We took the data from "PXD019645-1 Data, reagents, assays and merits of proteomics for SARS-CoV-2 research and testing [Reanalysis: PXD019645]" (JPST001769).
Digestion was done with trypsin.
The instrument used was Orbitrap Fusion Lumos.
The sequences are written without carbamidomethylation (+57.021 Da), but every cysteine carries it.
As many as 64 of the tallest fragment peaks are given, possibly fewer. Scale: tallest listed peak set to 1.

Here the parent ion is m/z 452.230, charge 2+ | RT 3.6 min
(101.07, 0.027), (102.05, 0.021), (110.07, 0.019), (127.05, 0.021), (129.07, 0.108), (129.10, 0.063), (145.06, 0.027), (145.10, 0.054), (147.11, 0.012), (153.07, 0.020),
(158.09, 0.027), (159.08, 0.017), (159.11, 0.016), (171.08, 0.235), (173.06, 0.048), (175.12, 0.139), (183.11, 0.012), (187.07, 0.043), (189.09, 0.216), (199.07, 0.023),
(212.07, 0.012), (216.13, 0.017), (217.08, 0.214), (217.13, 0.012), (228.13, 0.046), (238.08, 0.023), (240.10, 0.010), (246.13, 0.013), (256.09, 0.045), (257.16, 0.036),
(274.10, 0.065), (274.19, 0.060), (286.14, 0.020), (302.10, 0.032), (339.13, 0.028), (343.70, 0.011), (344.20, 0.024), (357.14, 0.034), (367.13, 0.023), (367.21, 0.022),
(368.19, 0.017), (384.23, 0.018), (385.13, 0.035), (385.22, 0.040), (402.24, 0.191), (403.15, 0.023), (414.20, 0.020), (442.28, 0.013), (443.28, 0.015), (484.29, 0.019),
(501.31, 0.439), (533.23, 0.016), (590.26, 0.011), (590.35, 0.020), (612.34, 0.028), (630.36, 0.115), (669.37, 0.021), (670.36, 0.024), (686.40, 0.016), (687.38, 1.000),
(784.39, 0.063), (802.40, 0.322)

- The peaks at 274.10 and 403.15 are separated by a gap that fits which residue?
  The interval measures 129.05 and matches glutamate (E), residue mass 129.04.

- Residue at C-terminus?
  Arginine, R.

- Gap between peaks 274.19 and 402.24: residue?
  gap=128.05; residue=glutamine (Q); residue mass=128.06

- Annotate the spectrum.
    175.12 y1+
  274.19 y2+
  402.24 y3+
  501.31 y4+
  630.36 y5+
  687.38 y6+
  802.40 y7+
  217.08 b2+
  274.10 b3+
  403.15 b4+
  158.09 y1-NH3+
  257.16 y2-NH3+
  384.23 y3-H2O+
  385.22 y3-NH3+
  484.29 y4-NH3+
  612.34 y5-H2O+
  669.37 y6-H2O+
  784.39 y7-H2O+
  199.07 b2-H2O+
  256.09 b3-H2O+
  385.13 b4-H2O+
  189.09 a2+
  145.06 int. DG-CO
  159.08 int. GE-CO
  173.06 int. DG
  187.07 int. GE
  228.13 int. VQ
  286.14 int. GEV
  302.10 int. DGE
  414.20 int. GEVQ
  101.07 imm(Q)
  102.05 imm(E)

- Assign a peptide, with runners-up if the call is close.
  TDGEVQVR
Certainty: 99%

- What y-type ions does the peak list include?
  y1, y2, y3, y4, y5, y6 and y7.

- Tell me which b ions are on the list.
  b2, b3 and b4.

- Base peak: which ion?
  m/z: 687.38 | Ion: y6+ | Description: the last 6 residues (GEVQVR), charge 1+